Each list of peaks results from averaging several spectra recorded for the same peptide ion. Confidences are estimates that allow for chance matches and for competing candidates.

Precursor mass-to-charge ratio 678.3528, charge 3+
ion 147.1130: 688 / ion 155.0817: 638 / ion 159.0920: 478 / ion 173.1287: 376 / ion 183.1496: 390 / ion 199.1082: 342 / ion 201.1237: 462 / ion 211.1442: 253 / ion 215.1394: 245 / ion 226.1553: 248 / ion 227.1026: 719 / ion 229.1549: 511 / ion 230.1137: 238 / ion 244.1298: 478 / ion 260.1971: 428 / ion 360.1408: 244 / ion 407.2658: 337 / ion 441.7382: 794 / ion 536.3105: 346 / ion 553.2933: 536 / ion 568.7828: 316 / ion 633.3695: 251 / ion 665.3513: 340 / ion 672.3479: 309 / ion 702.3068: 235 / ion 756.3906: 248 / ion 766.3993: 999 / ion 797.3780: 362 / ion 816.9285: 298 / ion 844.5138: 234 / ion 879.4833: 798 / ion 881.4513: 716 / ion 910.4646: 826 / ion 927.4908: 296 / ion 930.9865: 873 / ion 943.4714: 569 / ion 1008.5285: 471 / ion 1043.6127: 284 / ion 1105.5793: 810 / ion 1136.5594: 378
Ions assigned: 147.1130 -> y(1) | 260.1971 -> y(2) | 407.2658 -> y(3) | 536.3105 -> y(4) | 665.3513 -> y(5) | 766.3993 -> y(6) | 879.4833 -> y(7) | 1008.5285 -> y(8) | 1105.5793 -> y(9) | 553.2933 -> y(9)++ | 816.9285 -> y(13)++ | 881.4513 -> y(14)++ | 930.9865 -> y(15)++ | 797.3780 -> b(6)-H2O | 910.4646 -> b(7)-H2O | 1136.5594 -> b(9)-H2O | 568.7828 -> b(9)-H2O++ | 672.3479 -> parent-H2O+++ | 183.1496 -> internal LP-CO | 199.1082 -> internal PE-CO | 211.1442 -> internal LP | 215.1394 -> internal LT | 227.1026 -> internal PE | 360.1408 -> internal TEE
Best hit: K[Carboxy]VEERELPELTEEFIK (99%)
Elemental formula: C90H145N21O32
Explained intensity: 65%
Cleavages seen: 12 of 15
Residues the ladder does not order: E4-L7

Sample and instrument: The sample was obtained from Escherichia coli. Note that fragmentation was by HCD.